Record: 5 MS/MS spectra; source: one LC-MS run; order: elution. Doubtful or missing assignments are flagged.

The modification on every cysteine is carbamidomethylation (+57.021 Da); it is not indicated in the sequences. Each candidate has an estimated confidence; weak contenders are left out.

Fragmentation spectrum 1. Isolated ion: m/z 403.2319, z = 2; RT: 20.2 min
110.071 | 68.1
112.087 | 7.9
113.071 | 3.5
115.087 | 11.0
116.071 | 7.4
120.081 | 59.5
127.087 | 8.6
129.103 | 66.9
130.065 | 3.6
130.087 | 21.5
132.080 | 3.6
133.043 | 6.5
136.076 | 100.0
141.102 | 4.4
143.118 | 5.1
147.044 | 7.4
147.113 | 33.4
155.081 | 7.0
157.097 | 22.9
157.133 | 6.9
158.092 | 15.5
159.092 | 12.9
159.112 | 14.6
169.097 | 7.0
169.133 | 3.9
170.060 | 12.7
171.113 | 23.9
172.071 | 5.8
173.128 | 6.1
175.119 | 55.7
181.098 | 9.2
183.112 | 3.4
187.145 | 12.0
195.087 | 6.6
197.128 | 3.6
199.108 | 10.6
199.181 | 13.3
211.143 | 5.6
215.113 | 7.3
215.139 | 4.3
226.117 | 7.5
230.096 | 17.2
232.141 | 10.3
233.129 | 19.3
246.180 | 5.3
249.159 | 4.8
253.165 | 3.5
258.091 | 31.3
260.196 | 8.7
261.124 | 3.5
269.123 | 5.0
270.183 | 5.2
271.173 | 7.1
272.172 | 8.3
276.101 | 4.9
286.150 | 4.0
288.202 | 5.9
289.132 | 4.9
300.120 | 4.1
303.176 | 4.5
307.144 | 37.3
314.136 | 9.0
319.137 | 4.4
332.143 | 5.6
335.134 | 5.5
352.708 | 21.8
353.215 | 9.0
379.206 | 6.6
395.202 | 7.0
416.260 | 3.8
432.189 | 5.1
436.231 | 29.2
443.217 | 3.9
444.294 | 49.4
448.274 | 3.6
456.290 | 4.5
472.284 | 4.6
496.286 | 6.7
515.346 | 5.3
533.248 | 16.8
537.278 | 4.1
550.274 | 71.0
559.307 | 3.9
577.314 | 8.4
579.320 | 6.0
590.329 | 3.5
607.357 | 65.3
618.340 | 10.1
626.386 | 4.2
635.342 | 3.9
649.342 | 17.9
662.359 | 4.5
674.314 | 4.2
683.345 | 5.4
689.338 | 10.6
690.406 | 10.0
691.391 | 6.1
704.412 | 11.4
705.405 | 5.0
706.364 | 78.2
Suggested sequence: TPYGVLR
Conf.: 98%
Share of listed intensity explained: 27%; Cleavages seen: 5 of 6; Measured neutral mass: 804.449 Da
Matched peaks:
  112.087 R-NH3 immonium
  136.076 Y immonium
  158.092 y1-NH3
  171.113 a2
  175.119 y1
  181.098 b2-H2O
  199.108 b2
  270.183 internal GVL
  271.173 y2-NH3
  288.202 y2
  352.708 y6^2+
  444.294 y4
  590.329 y5-NH3
  607.357 y5
  704.412 y6

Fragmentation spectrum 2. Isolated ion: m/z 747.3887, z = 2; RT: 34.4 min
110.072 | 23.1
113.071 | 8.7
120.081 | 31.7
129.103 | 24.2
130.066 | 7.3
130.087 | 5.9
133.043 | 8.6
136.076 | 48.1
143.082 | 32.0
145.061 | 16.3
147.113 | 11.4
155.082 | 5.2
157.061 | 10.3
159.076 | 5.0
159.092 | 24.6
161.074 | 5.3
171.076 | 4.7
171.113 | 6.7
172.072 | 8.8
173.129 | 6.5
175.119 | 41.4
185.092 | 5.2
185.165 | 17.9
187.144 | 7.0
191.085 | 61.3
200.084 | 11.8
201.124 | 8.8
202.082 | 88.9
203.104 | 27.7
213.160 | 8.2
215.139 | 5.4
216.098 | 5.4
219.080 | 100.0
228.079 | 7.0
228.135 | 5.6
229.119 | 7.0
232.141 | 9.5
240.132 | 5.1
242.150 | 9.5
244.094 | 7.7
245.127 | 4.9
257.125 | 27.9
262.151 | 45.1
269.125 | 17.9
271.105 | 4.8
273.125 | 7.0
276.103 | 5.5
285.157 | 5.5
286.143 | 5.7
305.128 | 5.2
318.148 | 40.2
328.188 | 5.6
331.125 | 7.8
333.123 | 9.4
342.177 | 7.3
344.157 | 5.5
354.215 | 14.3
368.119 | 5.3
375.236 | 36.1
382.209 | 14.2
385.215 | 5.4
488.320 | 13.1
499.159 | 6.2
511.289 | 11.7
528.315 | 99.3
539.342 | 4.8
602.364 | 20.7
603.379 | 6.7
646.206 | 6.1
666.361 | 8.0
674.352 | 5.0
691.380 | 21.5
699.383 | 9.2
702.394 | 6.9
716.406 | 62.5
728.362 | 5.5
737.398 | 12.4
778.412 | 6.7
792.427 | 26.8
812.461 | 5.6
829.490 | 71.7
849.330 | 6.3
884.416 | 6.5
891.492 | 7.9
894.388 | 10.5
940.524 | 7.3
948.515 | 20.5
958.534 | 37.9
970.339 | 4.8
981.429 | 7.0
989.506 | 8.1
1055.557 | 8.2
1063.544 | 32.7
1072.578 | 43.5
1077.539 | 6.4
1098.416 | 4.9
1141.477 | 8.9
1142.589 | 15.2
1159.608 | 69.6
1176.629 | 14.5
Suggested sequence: SMVIDGVTYPGNIK
Conf.: 99%
Share of listed intensity explained: 37%; Cleavages seen: 9 of 13; Measured neutral mass: 1492.763 Da
Matched peaks:
  129.103 y1-H2O
  130.087 y1-NH3
  136.076 Y immonium
  147.113 y1
  191.085 a2
  219.080 b2
  269.125 internal PGN
  285.157 internal GNI
  318.148 b3
  328.188 internal VID
  382.209 internal PGNI
  511.289 y5-NH3
  528.315 y5
  674.352 y6-NH3
  691.380 y6
  792.427 y7
  891.492 y8
  948.515 y9
  1063.544 y10
  1159.608 y11-NH3
  1176.629 y11

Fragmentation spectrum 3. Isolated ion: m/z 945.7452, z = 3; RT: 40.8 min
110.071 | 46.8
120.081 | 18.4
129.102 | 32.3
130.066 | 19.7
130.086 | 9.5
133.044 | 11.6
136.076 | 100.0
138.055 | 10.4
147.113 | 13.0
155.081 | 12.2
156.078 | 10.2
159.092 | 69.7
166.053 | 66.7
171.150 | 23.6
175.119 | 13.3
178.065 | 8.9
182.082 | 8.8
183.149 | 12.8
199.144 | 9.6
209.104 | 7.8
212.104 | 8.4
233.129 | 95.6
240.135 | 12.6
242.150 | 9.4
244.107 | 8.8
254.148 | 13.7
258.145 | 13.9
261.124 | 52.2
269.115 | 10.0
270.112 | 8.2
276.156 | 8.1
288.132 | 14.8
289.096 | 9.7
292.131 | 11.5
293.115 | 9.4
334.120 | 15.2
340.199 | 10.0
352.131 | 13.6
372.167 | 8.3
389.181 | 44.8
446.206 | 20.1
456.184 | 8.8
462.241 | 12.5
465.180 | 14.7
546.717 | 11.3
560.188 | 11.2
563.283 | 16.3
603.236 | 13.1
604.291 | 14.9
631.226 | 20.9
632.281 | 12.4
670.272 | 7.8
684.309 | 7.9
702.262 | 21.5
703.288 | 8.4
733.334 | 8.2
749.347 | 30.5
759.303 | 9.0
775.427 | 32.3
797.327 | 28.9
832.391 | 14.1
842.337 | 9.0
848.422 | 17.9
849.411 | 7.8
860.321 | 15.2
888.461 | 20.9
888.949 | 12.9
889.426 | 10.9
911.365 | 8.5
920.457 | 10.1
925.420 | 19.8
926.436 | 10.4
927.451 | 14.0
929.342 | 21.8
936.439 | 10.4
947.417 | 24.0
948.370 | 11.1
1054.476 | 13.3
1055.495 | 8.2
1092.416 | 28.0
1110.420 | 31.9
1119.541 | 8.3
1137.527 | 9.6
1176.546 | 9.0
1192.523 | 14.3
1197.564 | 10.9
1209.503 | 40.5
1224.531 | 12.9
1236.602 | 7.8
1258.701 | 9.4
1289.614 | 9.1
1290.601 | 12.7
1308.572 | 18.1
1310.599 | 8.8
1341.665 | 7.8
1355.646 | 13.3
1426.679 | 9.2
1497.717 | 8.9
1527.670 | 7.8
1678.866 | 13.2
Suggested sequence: CFDHAAGTSYVVGETWEKPYQGWM(ox)
Conf.: 98%
Share of listed intensity explained: 44%; Cleavages seen: 13 of 23; Measured neutral mass: 2834.214 Da
Matched peaks:
  110.071 H immonium
  120.081 F immonium
  133.044 a1
  136.076 Y immonium
  159.092 W immonium
  166.053 y1
  288.132 y2-CH4SO
  334.120 y2-H2O
  352.131 y2
  372.167 internal QGW
  389.181 internal PYQ
  465.180 b9-H2O^2+
  546.717 b10-H2O^2+
  560.188 b4
  603.236 a5
  631.226 b5
  632.281 internal PYQGW
  702.262 b6
  759.303 b7
  797.327 y6
  842.337 b8-H2O
  860.321 b8
  925.420 y7
  929.342 b9-H2O
  1054.476 y8
  1092.416 b10-H2O
  1110.420 b10
  1176.546 y9-CH4SO
  1209.503 b11
  1308.572 b12
  1527.670 y12

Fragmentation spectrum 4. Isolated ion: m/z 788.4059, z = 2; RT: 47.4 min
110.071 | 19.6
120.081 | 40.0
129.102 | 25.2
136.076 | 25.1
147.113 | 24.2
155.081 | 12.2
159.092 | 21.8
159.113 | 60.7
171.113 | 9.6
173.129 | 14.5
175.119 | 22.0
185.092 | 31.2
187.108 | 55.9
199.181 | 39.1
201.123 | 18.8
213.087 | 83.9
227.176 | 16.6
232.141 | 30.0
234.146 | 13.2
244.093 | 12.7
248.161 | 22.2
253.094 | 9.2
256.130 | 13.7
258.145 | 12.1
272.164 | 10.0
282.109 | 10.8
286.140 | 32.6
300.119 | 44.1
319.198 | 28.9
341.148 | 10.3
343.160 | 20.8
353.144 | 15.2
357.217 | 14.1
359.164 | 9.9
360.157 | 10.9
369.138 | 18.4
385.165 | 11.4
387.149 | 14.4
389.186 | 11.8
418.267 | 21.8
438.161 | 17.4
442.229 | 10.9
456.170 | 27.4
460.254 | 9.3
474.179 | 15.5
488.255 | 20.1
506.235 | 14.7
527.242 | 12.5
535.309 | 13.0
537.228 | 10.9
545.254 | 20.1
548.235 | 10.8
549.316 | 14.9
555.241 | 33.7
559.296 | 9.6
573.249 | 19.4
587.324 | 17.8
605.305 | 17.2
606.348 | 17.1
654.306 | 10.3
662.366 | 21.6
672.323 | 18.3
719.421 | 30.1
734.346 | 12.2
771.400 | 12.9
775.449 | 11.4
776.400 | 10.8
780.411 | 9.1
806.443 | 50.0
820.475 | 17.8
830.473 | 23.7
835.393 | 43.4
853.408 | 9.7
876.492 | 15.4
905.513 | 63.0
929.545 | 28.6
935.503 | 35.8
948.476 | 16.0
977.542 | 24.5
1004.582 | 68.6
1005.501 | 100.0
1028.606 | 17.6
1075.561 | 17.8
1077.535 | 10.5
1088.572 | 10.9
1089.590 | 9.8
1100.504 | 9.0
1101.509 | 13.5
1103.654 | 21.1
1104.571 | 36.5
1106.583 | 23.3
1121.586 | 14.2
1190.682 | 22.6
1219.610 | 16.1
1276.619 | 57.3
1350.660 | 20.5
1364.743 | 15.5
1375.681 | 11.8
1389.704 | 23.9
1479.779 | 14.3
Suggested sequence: SVLGDVGITEVFSD(-h2o)R
Conf.: 70%
Not ruled out: SVLGDVGITEVFS(-h2o)DR (15%)
Measured neutral mass: 1574.797 Da
Matched peaks under the best match:
  120.081 F immonium
  159.113 a2
  175.119 y1
  187.108 b2
  286.140 internal LGD
  357.217 b4
  359.164 y3
  506.235 y4
  605.305 y5
  734.346 y6
  835.393 y7
  948.476 y8
  1005.501 y9
  1104.571 y10
  1219.610 y11
  1276.619 y12
  1389.704 y13

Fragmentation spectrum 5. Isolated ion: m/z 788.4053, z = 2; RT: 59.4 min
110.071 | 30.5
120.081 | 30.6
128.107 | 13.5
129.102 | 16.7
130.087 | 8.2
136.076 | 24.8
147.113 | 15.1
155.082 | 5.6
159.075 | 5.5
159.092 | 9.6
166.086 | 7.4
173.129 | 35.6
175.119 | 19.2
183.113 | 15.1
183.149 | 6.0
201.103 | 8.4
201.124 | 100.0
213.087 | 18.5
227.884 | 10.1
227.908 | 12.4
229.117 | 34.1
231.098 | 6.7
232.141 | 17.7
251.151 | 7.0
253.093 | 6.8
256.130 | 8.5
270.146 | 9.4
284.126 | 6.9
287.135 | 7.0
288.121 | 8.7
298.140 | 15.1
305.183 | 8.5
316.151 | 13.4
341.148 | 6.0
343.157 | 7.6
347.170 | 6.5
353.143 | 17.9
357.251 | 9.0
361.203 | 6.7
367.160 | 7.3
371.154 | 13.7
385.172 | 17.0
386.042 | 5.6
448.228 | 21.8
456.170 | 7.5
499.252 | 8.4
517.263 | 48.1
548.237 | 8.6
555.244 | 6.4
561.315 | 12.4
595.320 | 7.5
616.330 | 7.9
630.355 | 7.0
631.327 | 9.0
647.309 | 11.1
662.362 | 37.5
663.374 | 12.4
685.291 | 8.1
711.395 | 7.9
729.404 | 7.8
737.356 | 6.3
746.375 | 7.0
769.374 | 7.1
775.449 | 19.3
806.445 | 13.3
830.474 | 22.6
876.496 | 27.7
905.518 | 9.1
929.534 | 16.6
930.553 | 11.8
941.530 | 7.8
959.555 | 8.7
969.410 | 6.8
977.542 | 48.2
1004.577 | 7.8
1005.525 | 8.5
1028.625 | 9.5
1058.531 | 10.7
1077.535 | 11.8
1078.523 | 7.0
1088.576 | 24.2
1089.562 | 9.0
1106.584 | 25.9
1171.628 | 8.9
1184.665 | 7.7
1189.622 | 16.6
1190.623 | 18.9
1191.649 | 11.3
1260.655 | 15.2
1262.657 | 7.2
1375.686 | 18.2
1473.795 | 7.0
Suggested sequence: VTDAT(-h2o)ETTITISWR
Conf.: 85%
Share of listed intensity explained: 43%; Cleavages seen: 12 of 13; Measured neutral mass: 1574.796 Da
Matched peaks:
  159.092 W immonium
  173.129 a2
  175.119 y1
  183.113 b2-H2O
  201.124 b2
  284.126 internal AT(-h2o)E
  288.121 internal TDA
  298.140 b3-H2O
  316.151 b3
  361.203 y2
  371.154 internal TDAT(-h2o)
  385.172 internal AT(-h2o)ET
  448.228 y3
  561.315 y4
  595.320 y10^2+
  662.362 y5
  775.449 y6
  876.496 y7
  977.542 y8
  1088.576 y9-H2O
  1089.562 y9-NH3
  1106.584 y9
  1189.622 y10
  1190.623 y10 iso1
  1260.655 y11
  1375.686 y12

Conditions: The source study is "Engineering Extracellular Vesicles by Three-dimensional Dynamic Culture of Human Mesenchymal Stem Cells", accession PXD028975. The analysed material came from Homo sapiens. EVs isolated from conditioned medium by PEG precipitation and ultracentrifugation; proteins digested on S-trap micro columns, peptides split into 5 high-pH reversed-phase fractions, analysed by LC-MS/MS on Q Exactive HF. Experimental condition: strain: primary bone marrow mesenchymal stem cells; material: extracellular vesicles from conditioned medium; treatment: 3D dynamic aggregate culture; medium: alpha-MEM with 10% EV-depleted fetal bovine serum; extract: PEG precipitation, S-trap digest, high pH reversed-phase fractionation. Peptides were generated by digestion with trypsin. Measurements were performed with Q Exactive HF as the instrument.